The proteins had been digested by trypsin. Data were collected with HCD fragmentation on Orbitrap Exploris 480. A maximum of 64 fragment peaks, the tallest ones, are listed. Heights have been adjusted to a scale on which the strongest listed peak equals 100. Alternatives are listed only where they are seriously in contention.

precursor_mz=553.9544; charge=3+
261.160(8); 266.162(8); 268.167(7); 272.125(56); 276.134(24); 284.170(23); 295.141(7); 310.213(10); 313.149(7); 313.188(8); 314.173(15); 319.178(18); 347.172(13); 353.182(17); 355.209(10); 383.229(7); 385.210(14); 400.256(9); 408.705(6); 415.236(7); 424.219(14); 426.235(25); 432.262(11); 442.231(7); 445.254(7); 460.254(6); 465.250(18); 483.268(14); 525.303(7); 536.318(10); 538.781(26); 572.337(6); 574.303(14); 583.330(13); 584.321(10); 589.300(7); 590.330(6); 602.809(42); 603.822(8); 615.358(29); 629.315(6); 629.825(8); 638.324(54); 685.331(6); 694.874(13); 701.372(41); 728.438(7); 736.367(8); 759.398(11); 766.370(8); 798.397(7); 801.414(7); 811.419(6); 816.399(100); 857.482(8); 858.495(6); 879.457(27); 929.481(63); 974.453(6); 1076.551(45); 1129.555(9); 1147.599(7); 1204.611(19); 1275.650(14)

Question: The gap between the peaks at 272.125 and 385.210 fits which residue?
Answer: gap=113.085; residue=leucine or isoleucine (L/I); residue mass=113.084

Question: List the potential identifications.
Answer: AAELAGAFLDFAQAHK
Confidence in the match: 0.99
Lower-ranked matches: n/a

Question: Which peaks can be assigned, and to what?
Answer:
internal-FL 261.160
y2-H2O 266.162
b3 272.125
internal-GAF 276.134
y2 284.170
internal-LAGA 313.188
internal-AEL 314.173
internal-FAQ 347.172
y3 355.209
b4 385.210
y7++ 408.705
y8++ 465.250
y4 483.268
y9++ 538.781
y10++ 574.303
y11++ 602.809
y12-H2O++ 629.315
y12-NH3++ 629.825
y12++ 638.324
y13++ 694.874
y6 701.372
y14++ 759.398
y7-H2O 798.397
y7 816.399
y8 929.481
y9 1076.551
y10 1147.599
y11 1204.611
y12 1275.650

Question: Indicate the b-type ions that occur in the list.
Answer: b3 and b4.

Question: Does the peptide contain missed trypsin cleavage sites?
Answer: The peptide contains none.